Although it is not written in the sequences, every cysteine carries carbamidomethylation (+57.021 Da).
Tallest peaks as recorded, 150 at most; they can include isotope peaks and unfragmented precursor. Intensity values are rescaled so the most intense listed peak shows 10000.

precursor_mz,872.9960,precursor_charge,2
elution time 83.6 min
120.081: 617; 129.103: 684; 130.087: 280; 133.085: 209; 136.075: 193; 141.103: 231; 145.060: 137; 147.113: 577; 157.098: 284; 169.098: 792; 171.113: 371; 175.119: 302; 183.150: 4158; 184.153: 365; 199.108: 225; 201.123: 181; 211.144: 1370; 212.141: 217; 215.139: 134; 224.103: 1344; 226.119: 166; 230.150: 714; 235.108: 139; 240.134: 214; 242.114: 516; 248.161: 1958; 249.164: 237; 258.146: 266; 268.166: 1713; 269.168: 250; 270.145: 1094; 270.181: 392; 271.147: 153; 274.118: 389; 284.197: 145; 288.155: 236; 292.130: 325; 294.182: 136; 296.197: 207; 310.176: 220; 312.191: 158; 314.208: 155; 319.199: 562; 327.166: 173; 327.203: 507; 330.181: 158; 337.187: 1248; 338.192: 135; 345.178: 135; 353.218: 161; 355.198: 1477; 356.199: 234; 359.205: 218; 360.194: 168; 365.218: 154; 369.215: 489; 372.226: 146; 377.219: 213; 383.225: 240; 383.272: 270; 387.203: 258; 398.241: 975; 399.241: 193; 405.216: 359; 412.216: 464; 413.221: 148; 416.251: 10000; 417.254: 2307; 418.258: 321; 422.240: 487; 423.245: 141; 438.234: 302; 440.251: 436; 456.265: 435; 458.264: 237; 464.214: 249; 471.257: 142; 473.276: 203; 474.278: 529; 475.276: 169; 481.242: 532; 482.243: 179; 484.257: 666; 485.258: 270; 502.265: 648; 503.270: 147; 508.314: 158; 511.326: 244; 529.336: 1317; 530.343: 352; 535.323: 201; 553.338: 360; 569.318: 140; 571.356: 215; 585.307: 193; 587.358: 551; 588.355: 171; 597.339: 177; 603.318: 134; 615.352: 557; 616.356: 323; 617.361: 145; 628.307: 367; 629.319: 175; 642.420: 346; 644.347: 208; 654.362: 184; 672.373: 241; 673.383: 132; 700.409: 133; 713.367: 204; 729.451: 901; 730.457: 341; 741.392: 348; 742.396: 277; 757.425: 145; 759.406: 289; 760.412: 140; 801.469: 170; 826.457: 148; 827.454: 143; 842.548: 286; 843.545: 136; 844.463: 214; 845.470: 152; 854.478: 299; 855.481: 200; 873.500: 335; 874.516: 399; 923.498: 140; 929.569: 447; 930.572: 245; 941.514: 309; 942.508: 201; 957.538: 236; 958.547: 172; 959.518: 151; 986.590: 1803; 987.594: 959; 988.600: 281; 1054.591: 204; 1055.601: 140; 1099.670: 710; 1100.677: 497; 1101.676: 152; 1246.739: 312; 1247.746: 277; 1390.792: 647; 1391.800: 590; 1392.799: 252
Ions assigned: 147.113 (y1+), 248.161 (y2+), 319.199 (y3+), 416.251 (y4+), 529.336 (y5+), 642.420 (y6+), 729.451 (y7+), 929.569 (y9+), 986.590 (y10+), 1099.670 (y11+), 1246.739 (y12+), 1390.792 (y14+), 145.060 (b1+), 242.114 (b2+), 355.198 (b3+), 412.216 (b4+), 759.406 (b7+), 129.103 (y1-H2O+), 130.087 (y1-NH3+), 230.150 (y2-H2O+), 398.241 (y4-H2O+), 511.326 (y5-H2O+), 224.103 (b2-H2O+), 337.187 (b3-H2O+), 481.242 (b5-H2O+), 628.307 (b6-H2O+), 741.392 (b7-H2O+), 327.203 (a3+), 141.103 (internal PA-CO), 169.098 (internal PA), 171.113 (internal IG), 183.150 (internal PI-CO), 201.123 (internal SL), 211.144 (internal PI), 235.108 (internal SF), 240.134 (internal IGS-H2O), 258.146 (internal IGS), 268.166 (internal PIG), 270.145 (internal PAT), 274.118 (internal GSF-H2O), 288.155 (internal SLS), 292.130 (internal GSF), 296.197 (internal LSL-H2O), 314.208 (internal LSL), 345.178 (internal GSLS), 405.216 (internal IGSF), 502.265 (internal PIGSF), 615.352 (internal PIGSFL), 120.081 (immonium F), 184.153 (internal PI-CO isotope), 249.164 (y2+ isotope), 269.168 (internal PIG isotope), 271.147 (internal PAT isotope), 338.192 (b3-H2O+ isotope), 356.199 (b3+ isotope), 399.241 (y4-H2O+ isotope), 413.221 (b4+ isotope), 417.254 (y4+ isotope), 418.258 (y4+ 2nd isotope), 482.243 (b5-H2O+ isotope), 503.270 (internal PIGSF isotope), 530.343 (y5+ isotope), 616.356 (internal PIGSFL isotope), 617.361 (internal PIGSFL 2nd isotope), 730.457 (y7+ isotope), 742.396 (b7-H2O+ isotope), 760.412 (b7+ isotope), 930.572 (y9+ isotope), 987.594 (y10+ isotope), 988.600 (y10+ 2nd isotope), 1100.677 (y11+ isotope), 1101.676 (y11+ 2nd isotope), 1247.746 (y12+ isotope), 1391.800 (y14+ isotope), 1392.799 (y14+ 2nd isotope)
Suggested sequence: [+43.0058]-TPIGSFLGSLSLLPATK (prob. 0.99)
Elemental formula: C80H133N19O24
Calculated mass: 1743.9771 Da
Mass error: +0.2 ppm
Explained intensity: 75%
Backbone bonds with an ion: 15 of 16
Protein match: Acetyl-CoA acetyltransferase, mitochondrial (ACAT1, P24752)
Taxon: Homo sapiens
Residues whose order the peaks leave open: S9-L10

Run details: The sample analysed here came from Homo sapiens. Experimental condition: material: lung tissue; clinical group: lung squamous cell carcinoma tumor; method: label-free LC-MS/MS, Q Exactive, basic reversed-phase fractionation; fraction: bRPLC fraction 06. Enzyme: trypsin. Fragmentation by HCD.